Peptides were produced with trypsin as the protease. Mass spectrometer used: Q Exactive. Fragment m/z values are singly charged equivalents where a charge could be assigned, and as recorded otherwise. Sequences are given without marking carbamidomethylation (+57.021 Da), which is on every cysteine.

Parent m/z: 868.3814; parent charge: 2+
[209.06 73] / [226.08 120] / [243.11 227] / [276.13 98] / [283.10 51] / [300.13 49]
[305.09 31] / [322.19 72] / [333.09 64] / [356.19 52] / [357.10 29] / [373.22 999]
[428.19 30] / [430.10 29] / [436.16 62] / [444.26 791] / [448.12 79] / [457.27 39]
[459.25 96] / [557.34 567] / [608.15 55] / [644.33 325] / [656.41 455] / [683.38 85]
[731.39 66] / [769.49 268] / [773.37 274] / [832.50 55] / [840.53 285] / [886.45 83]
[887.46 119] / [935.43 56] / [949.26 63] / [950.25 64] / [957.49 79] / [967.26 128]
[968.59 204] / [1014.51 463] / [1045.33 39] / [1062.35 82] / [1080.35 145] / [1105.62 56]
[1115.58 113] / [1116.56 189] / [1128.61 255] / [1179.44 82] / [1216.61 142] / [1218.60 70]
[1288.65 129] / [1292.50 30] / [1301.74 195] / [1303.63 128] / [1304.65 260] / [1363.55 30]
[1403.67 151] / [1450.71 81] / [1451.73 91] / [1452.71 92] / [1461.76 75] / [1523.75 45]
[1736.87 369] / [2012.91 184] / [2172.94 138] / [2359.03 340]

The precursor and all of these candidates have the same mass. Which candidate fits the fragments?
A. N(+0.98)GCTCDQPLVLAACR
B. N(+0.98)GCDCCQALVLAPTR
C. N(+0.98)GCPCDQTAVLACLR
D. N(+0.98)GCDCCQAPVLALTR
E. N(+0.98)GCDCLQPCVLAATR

Answer: B
Ion types: b and y; matched: 2 for A, 18 for B, 2 for C, 10 for D and 6 for E.

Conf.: almost certain, 99%
Explained peaks:
- y3, 373.22
- y4, 444.26
- y5, 557.34
- y6, 656.41
- y7, 769.49
- y8, 840.53
- y9, 968.59
- y10, 1128.61
- y11, 1288.65
- y12, 1403.67
- b3, 333.09
- b4, 448.12
- b5, 608.15
- b8, 967.26
- b9, 1080.35
- b10, 1179.44
- b11, 1292.50
- b12, 1363.55
- y3-NH3, 356.19
- b4-H2O, 430.10
- b8-H2O, 949.26
- b8-NH3, 950.25
- b9-H2O, 1062.35
- a3, 305.09